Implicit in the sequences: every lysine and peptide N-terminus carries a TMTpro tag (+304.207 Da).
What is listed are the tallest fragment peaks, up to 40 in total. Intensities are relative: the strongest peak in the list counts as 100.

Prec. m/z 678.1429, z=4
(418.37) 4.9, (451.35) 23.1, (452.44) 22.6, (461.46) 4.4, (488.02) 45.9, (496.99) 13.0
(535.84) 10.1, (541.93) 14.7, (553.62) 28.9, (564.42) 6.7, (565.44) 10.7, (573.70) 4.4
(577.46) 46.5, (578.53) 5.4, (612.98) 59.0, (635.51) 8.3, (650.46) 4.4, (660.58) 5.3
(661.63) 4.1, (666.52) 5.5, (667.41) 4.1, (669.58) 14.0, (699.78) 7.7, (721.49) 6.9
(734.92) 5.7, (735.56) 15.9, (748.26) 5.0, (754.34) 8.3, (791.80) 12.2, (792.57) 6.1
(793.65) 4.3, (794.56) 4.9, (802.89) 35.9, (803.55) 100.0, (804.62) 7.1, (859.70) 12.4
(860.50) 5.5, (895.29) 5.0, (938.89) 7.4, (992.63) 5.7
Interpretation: LVGFISAIPANIHIYDTEK
Confidence: 99%
Formula: C114[13C]14H203N25[15N]4O34
Error: +1.0 ppm
Matched intensity: 26%
Cleavages seen: 7 of 18
From protein: Glycylpeptide N-tetradecanoyltransferase 1 (NMT1, P30419)
Fragment assignments:
(418.37) 4.9 b1, (451.35) 23.1 y1, (452.44) 22.6 ?, (461.46) 4.4 ?, (488.02) 45.9 ?, (496.99) 13.0 b7 2+
(535.84) 10.1 y11 3+, (541.93) 14.7 ?, (553.62) 28.9 b8 2+, (564.42) 6.7 ?, (565.44) 10.7 ?, (573.70) 4.4 ?
(577.46) 46.5 ?, (578.53) 5.4 ?, (612.98) 59.0 ?, (635.51) 8.3 ?, (650.46) 4.4 ?, (660.58) 5.3 ?
(661.63) 4.1 ?, (666.52) 5.5 ?, (667.41) 4.1 ?, (669.58) 14.0 ?, (699.78) 7.7 ?, (721.49) 6.9 b4
(734.92) 5.7 ?, (735.56) 15.9 ?, (748.26) 5.0 ?, (754.34) 8.3 y10 2+, (791.80) 12.2 ?, (792.57) 6.1 ?
(793.65) 4.3 ?, (794.56) 4.9 ?, (802.89) 35.9 y11 2+, (803.55) 100.0 ?, (804.62) 7.1 ?, (859.70) 12.4 y12 2+
(860.50) 5.5 ?, (895.29) 5.0 y13 2+, (938.89) 7.4 ?, (992.63) 5.7 b7

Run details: This sample is of Homo sapiens origin. Experimental condition: strain: HEK293T; material: cultured cells; extract: AHA-labelled newly synthesized proteins, streptavidin enrichment. Proteolytic enzyme: trypsin. Instrument: Orbitrap Fusion Lumos (fragmentation by CID). Fragment masses are of low resolution, good to about 0.5 m/z.